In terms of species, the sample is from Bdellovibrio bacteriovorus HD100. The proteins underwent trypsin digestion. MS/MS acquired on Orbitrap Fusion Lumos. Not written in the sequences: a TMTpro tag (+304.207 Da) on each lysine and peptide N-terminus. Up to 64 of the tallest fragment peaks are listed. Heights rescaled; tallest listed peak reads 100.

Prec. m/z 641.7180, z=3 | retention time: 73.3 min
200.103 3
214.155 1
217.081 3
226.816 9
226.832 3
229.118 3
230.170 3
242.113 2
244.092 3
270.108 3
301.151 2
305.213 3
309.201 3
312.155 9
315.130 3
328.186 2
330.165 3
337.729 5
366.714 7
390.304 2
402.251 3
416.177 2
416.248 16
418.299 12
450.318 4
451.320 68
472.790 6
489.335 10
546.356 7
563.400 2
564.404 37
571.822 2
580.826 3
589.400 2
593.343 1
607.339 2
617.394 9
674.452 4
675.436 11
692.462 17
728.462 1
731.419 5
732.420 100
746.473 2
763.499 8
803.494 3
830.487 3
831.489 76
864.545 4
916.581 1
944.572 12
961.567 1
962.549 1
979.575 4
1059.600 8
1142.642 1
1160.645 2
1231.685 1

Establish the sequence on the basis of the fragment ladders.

Precursor m/z 641.7180 at 3+ works out to 1922.132 Da neutral mass.

y ladder from the C-terminus, baseline water + proton = 19.018:
y1 451.320: +432.302 = K(+304.21)
y2 564.404: +113.084 = L/I
y3 692.462: +128.058 = Q
y4 763.499: +71.037 = A
y5 864.545: +101.046 = T
y6 979.575: +115.030 = D
Subtract the last y ion from the whole peptide (MH+): 943.56 = an unassigned stretch

The b series goes from the N-terminus, and its starting value is a proton (1.007):
b1 418.299: +417.292 = L/I with the terminal +304.21
b2 489.335: +71.036 = A
b3 546.356: +57.021 = G
b4 617.394: +71.038 = A
b5 732.420: +115.026 = D
b6 831.489: +99.069 = V
b7 944.572: +113.083 = L/I
b8 1059.600: +115.028 = D
b9 1160.645: +101.045 = T
b10 1231.685: +71.040 = A
Gap from the last b ion to MH+ - H2O: 673.44 = an unassigned stretch

LAGADVIDTAQIK is the matched peptide, and its calculated mass is 1922.133 Da. The steps do not tell L from I, so the letters chosen there are not shown by the ladders.

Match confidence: 99%
Explained peaks: b5 (732.420); b6 (831.489); y1 (451.320); y2 (564.404); y3 (692.462); b1 (418.299); b7 (944.572); y3-NH3 (675.436); b2 (489.335); b4 (617.394); int(IDT-H2O) (312.155); b8 (1059.600); y4 (763.499); b3 (546.356); y6 (979.575); y5 (864.545); y3-H2O (674.452); a6 (803.494); int(DT) (217.081); int(ID) (229.118); int(AQ) (200.103); intact tag (305.213); int(GAD) (244.092); int(AGAD) (315.130); int(IDT) (330.165); y4-NH3 (746.473); a4 (589.400); a1 (390.304); b9 (1160.645); int(TAQ) (301.151); int(DTAQ) (416.177); int(DVI) (328.186); y6-NH3 (962.549); b10 (1231.685); y6-H2O (961.567); b9-H2O (1142.642); a7 (916.581)